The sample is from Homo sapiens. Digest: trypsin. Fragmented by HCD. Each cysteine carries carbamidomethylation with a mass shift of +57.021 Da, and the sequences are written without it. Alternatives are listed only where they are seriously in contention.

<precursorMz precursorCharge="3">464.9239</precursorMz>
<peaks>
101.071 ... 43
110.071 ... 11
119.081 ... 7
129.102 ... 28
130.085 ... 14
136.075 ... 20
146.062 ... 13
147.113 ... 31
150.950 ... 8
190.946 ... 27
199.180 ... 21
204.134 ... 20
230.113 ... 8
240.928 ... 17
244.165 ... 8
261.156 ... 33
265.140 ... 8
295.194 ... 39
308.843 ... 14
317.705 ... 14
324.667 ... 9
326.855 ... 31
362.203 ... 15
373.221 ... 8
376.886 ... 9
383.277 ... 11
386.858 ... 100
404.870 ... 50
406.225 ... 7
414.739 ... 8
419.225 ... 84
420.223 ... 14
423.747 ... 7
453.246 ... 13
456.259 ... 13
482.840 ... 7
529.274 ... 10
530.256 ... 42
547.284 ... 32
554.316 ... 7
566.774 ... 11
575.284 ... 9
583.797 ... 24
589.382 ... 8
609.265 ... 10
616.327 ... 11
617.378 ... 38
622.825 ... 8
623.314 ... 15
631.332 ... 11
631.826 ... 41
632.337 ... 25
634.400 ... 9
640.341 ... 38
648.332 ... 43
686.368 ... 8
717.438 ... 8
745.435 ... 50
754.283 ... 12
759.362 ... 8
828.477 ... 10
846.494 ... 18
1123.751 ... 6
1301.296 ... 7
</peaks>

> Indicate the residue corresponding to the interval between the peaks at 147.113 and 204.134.
The residue matching the gap of 57.021 is glycine (G), residue mass 57.021.

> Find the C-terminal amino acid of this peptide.
It is lysine (K).

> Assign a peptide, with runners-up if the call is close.
#1 LLRYAQTQGTGGK, 99%

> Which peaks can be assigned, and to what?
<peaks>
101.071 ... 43 [Q immonium]
110.071 ... 11 [none]
119.081 ... 7 [none]
129.102 ... 28 [y_1-H2O+]
130.085 ... 14 [y_1-NH3+]
136.075 ... 20 [Y immonium]
146.062 ... 13 [none]
147.113 ... 31 [y_1+]
150.950 ... 8 [none]
190.946 ... 27 [none]
199.180 ... 21 [a_2+]
204.134 ... 20 [y_2+]
230.113 ... 8 [internal QT]
240.928 ... 17 [none]
244.165 ... 8 [none]
261.156 ... 33 [y_3+]
265.140 ... 8 [y_6-H2O++]
295.194 ... 39 [none]
308.843 ... 14 [none]
317.705 ... 14 [none]
324.667 ... 9 [y_7++]
326.855 ... 31 [none]
362.203 ... 15 [y_4+]
373.221 ... 8 [b_6++]
376.886 ... 9 [none]
383.277 ... 11 [b_3+]
386.858 ... 100 [none]
404.870 ... 50 [none]
406.225 ... 7 [none]
414.739 ... 8 [b_7-H2O++]
419.225 ... 84 [y_5+]
420.223 ... 14 [none]
423.747 ... 7 [b_7++]
453.246 ... 13 [none]
456.259 ... 13 [none]
482.840 ... 7 [none]
529.274 ... 10 [y_6-H2O+]
530.256 ... 42 [y_6-NH3+]
547.284 ... 32 [y_6+]
554.316 ... 7 [none]
566.774 ... 11 [none]
575.284 ... 9 [y_11-NH3++]
583.797 ... 24 [y_11++]
589.382 ... 8 [a_5+]
609.265 ... 10 [none]
616.327 ... 11 [none]
617.378 ... 38 [b_5+]
622.825 ... 8 [none]
623.314 ... 15 [none]
631.332 ... 11 [y_12-H2O++]
631.826 ... 41 [y_12-NH3++]
632.337 ... 25 [none]
634.400 ... 9 [none]
640.341 ... 38 [y_12++]
648.332 ... 43 [y_7+]
686.368 ... 8 [none]
717.438 ... 8 [a_6+]
745.435 ... 50 [b_6+]
754.283 ... 12 [none]
759.362 ... 8 [y_8-NH3+]
828.477 ... 10 [b_7-H2O+]
846.494 ... 18 [none]
1123.751 ... 6 [none]
1301.296 ... 7 [none]
</peaks>

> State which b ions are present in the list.
b3, b5, b6 and b7.